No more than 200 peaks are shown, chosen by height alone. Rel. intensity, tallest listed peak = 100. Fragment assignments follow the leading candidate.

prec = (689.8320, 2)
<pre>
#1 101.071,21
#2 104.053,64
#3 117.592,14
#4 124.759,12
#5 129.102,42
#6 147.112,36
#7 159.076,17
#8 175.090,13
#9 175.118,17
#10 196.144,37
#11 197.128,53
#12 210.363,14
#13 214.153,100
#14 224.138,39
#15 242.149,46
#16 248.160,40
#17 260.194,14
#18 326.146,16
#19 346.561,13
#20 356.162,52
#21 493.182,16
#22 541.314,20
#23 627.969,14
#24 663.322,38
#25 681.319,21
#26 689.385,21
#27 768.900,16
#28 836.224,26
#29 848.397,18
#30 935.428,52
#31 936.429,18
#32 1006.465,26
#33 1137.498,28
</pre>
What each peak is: y_1 +K at 147.11; y_2 +T at 248.16; y_7 at 663.32; y_9 +GQ at 848.40; y_10 +S at 935.43; y_11 +A at 1006.47; y_12 +M at 1137.50; b_2 +QL at 242.15; y_1-H2O at 129.10; b_2-H2O at 224.14; b_3-NH3 at 356.16; a_1 at 101.07; a_2 at 214.15; p-NH3++ at 681.32; immonium M at 104.05; y_10 M+1 at 936.43
Putative IDs: {"QLMASGQGGTAETK": 0.99}
Modified residues: none
Formula: C55H95N17O22S
Share of listed intensity explained: 66%
Protein match: RNA polymerase, sigma-54 (Sigma N) factor (rpoN, A0A0K2G9L8)
Protein positions: 326-339
Order taken from the database: Q1-L2, G6-Q7, G8-E12

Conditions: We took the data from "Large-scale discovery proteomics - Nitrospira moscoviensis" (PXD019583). organism=Nitrospira moscoviensis. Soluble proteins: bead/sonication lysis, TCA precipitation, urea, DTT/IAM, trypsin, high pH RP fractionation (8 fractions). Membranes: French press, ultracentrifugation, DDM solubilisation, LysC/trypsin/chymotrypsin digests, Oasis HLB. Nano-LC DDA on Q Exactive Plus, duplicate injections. Enzyme: trypsin.